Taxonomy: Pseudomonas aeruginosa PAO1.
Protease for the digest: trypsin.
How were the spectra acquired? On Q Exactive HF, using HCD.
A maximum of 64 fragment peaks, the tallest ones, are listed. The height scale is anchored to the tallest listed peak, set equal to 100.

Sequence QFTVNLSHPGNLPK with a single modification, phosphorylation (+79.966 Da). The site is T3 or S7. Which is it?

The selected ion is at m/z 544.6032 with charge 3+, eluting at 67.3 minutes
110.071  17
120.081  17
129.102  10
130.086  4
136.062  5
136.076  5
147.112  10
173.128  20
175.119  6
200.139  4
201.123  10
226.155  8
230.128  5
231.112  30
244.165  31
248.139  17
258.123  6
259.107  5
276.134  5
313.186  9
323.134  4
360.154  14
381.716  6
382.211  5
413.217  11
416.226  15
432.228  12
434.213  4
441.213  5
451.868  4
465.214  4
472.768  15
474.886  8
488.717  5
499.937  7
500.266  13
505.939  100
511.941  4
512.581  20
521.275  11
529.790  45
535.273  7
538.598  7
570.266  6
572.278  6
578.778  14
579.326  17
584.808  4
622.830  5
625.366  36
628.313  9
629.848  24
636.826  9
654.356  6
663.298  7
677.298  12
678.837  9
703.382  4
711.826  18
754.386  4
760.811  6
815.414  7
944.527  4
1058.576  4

The site is S7, that is, QFTVNLS[Phospho]HPGNLPK. Judged by y(8)^2+ at 465.214, y(10)^2+ at 578.778 and y(11)^2+ at 628.313, the fit is to S7 and not to T3.

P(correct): 0.99
Identified fragments: imm(H) (110.071), imm(F) (120.081), y(1)-H2O (129.102), y(1)-NH3 (130.086), y(1) (147.112), internal-TV-CO (173.128), internal-TV (201.123), y(2)-H2O (226.155), y(2) (244.165), a(2) (248.139), b(2)-H2O (258.123), b(2)-NH3 (259.107), b(2) (276.134), y(6)^2+ (313.186), b(3)-NH3 (360.154), y(7)^2+ (381.716), internal-PGNL (382.211), y(8)-H3PO4^2+ (416.226), y(8)^2+ (465.214), y(9)-H3PO4^2+ (472.768), p-H3PO4^3+ (511.941), y(10)-H3PO4^2+ (529.790), p-H2O^3+ (538.598), y(10)-NH3^2+ (570.266), b(5)-H2O (572.278), y(10)^2+ (578.778), y(11)-H3PO4^2+ (579.326), y(6) (625.366), y(11)^2+ (628.313), y(12)-H3PO4^2+ (629.848), y(12)^2+ (678.837), b(6) (703.382), y(9)-H3PO4 (944.527), y(10)-H3PO4 (1058.576)